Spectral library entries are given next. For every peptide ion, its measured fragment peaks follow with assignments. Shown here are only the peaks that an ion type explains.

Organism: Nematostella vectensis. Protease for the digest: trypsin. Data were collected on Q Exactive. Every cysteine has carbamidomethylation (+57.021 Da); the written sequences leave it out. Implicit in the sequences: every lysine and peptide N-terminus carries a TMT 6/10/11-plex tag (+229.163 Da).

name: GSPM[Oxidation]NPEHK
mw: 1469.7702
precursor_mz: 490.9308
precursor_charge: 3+
msms:
  110.071: 307  # imm. H
  199.107: 97  # int(PE-CO)
  227.102: 83  # int(PE)
  230.169: 324  # whole tag
  287.190: 41  # b1+
  346.227: 69  # a2+
  359.137: 21  # int(PM[Oxidation]N)
  364.160: 21  # int(PEH)
  374.222: 404  # b2+
  376.274: 456  # y1+
  443.280: 352  # a3+
  453.264: 27  # b3-H2O+
  471.274: 139  # b3+
  495.322: 49  # y2-H2O+
  513.332: 999  # y2+
  554.311: 224  # b4-CH4SO+
  600.298: 19  # b4-H2O+
  618.309: 200  # b4+
  624.365: 198  # y3-H2O+
  642.375: 95  # y3+
  668.353: 395  # b5-CH4SO+
  704.356: 31  # a5+
  721.416: 56  # y4-H2O+
  732.351: 151  # b5+
  739.426: 350  # y4+
  853.470: 34  # y5+
  894.448: 52  # b7-CH4SO+
  941.421: 21  # b7-NH3+
Estimated confidence: 0.99

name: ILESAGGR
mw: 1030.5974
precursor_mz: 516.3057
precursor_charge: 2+
msms:
  112.087: 188  # imm. R-NH3
  158.092: 351  # y1-NH3+
  175.118: 695  # y1+
  215.113: 128  # y2-NH3+
  230.169: 999  # whole tag
  272.134: 161  # y3-NH3+
  289.160: 48  # y3+
  315.258: 203  # a1+
  343.171: 37  # y4-NH3+
  343.252: 254  # b1+
  447.229: 238  # y5+
  456.336: 119  # b2+
  507.298: 127  # p-H2O++
  557.383: 34  # a3+
  576.271: 101  # y6+
  585.378: 214  # b3+
  654.399: 85  # b4-H2O+
  672.409: 212  # b4+
  689.354: 371  # y7+
  715.451: 36  # a5+
  725.436: 38  # b5-H2O+
  743.447: 108  # b5+
  800.468: 136  # b6+
  857.483: 122  # b7+
Estimated confidence: 0.99

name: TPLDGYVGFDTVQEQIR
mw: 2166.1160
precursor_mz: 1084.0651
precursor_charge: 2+
msms:
  101.071: 44  # imm. Q
  112.087: 35  # imm. R-NH3
  120.080: 67  # imm. F
  136.075: 69  # imm. Y
  158.092: 67  # y1-NH3+
  175.119: 373  # y1+
  183.149: 144  # int(PL-CO)
  211.144: 44  # int(PL)
  230.169: 999  # whole tag
  258.108: 48  # int(QE)
  303.222: 525  # a1+
  326.170: 112  # int(PLD)
  331.217: 946  # b1+
  383.192: 45  # int(PLDG)
  416.260: 150  # y3+
  513.357: 70  # a3+
  541.352: 81  # b3+
  545.305: 39  # y4+
  546.256: 48  # int(PLDGY)
  656.379: 611  # b4+
  673.361: 65  # y5+
  713.401: 74  # b5+
  848.468: 56  # a6+
  873.475: 357  # y7+
  876.463: 132  # b6+
  975.530: 74  # b7+
  988.500: 69  # y8+
  1032.550: 50  # b8+
  1135.571: 35  # y9+
  1192.591: 207  # y10+
  1291.659: 102  # y11+
  1294.650: 52  # b10+
  1511.742: 310  # y13+
  1626.773: 50  # y14+
  1836.910: 88  # y16+
Estimated confidence: 0.99

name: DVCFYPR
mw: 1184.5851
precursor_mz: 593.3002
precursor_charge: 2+
msms:
  112.087: 220  # imm. R-NH3
  120.080: 659  # imm. F
  133.042: 119  # imm. C(cam)
  136.075: 999  # imm. Y
  157.108: 51  # y1-H2O+
  158.092: 199  # y1-NH3+
  175.118: 497  # y1+
  230.169: 531  # whole tag
  255.144: 881  # y2-NH3+
  260.105: 68  # int(VC)
  272.170: 378  # y2+
  280.110: 45  # int(CF-CO)
  308.105: 63  # int(CF)
  345.195: 528  # b1+
  407.173: 59  # int(VCF)
  416.269: 114  # a2+
  418.207: 131  # y3-NH3+
  435.233: 106  # y3+
  444.264: 290  # b2+
  471.168: 48  # int(CFY)
  576.298: 105  # a3+
  582.301: 114  # y4+
  604.294: 944  # b3+
  723.366: 411  # a4+
  742.330: 185  # y5+
  751.361: 964  # b4+
  841.398: 900  # y6+
  886.429: 284  # a5+
  914.424: 460  # b5+
Estimated confidence: 0.99

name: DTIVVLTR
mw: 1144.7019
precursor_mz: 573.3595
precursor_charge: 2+
msms:
  112.087: 135  # imm. R-NH3
  158.092: 201  # y1-NH3+
  175.118: 999  # y1+
  187.144: 69  # int(TI-CO)
  213.159: 25  # int(IV)
  215.138: 89  # int(TI)
  230.169: 489  # whole tag
  259.139: 287  # y2-NH3+
  276.165: 87  # y2+
  314.206: 54  # int(TIV)
  345.196: 310  # b1+
  372.223: 110  # y3-NH3+
  389.249: 76  # y3+
  413.275: 29  # int(TIVV)
  446.243: 191  # b2+
  471.292: 26  # y4-NH3+
  488.318: 81  # y4+
  531.334: 57  # a3+
  559.327: 462  # b3+
  564.352: 195  # p-H2O++
  587.386: 116  # y5+
  630.401: 49  # a4+
  658.395: 911  # b4+
  700.469: 107  # y6+
  757.462: 796  # b5+
  801.516: 418  # y7+
  870.545: 197  # b6+
Estimated confidence: 0.99

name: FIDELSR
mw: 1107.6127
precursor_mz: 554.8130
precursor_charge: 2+
msms:
  102.055: 89  # imm. E
  112.087: 143  # imm. R-NH3
  120.080: 157  # imm. F
  158.092: 245  # y1-NH3+
  175.118: 999  # y1+
  201.122: 67  # int(LS)
  229.117: 43  # int(ID)
  230.169: 710  # whole tag
  245.076: 57  # int(DE)
  245.124: 193  # y2-NH3+
  262.149: 38  # y2+
  349.242: 75  # a1+
  358.159: 68  # int(IDE)
  375.234: 204  # y3+
  377.238: 189  # b1+
  486.264: 62  # y4-H2O+
  490.323: 111  # b2+
  504.276: 474  # y4+
  545.805: 79  # p-H2O++
  605.347: 554  # b3+
  619.300: 70  # y5+
  706.392: 100  # a4+
  732.386: 129  # y6+
  734.388: 496  # b4+
  819.476: 36  # a5+
  847.473: 144  # b5+
Estimated confidence: 0.99